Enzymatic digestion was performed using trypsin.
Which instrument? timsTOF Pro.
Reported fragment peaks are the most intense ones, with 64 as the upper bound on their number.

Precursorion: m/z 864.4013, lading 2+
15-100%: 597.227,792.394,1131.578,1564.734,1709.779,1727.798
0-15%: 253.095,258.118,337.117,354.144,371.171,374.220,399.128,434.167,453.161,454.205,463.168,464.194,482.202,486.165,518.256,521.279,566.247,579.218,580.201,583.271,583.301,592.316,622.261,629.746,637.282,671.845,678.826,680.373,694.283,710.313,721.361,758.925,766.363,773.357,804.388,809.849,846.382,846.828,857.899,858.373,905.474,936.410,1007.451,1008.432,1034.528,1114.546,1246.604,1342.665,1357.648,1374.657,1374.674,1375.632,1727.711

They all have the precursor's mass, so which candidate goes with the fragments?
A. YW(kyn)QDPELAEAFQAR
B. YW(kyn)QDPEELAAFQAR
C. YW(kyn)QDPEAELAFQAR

Option A. Totals of matched b and y ions: 17 for A, 13 for B and 13 for C.

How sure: 90%
Fragment matches: 1727.798: precursor, 1131.578: y10, 597.227: b4, 1564.734: y13, 792.394: y7, 721.361: y6, 482.202: b3, 354.144: b2, 1374.657: y12, 592.316: y5, 521.279: y4, 905.474: y8, 1246.604: y11, 579.218: b4-18, 936.410: b7, 580.201: b4-17, 1007.451: b8, 374.220: y3, 454.205: a3, 434.167: int(W(kyn)QD), 1357.648: y12-17, 694.283: b5, 1034.528: y9, 464.194: b3-18, 1114.546: y10-17, 678.826: y12-18^2